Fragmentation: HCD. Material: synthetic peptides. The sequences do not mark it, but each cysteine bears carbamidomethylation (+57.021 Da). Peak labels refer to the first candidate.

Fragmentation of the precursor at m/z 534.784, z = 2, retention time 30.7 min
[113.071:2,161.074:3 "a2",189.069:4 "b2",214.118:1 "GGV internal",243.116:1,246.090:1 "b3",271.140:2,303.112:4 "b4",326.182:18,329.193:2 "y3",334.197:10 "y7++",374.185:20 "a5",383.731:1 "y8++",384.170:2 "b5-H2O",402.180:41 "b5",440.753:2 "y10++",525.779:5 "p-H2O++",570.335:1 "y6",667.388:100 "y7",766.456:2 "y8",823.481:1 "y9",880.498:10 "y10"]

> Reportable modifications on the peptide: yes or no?
Negative.

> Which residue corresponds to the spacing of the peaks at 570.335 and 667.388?
The peaks are 97.053 apart, matching proline (P) with residue mass 97.053.

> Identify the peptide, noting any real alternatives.
GMGGVPGALGPR
Match probability: 99%
Also possible: none found

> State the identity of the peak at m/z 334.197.
The m/z 334.197 peak is y7++, meaning the last 7 residues (PGALGPR), charge 2+.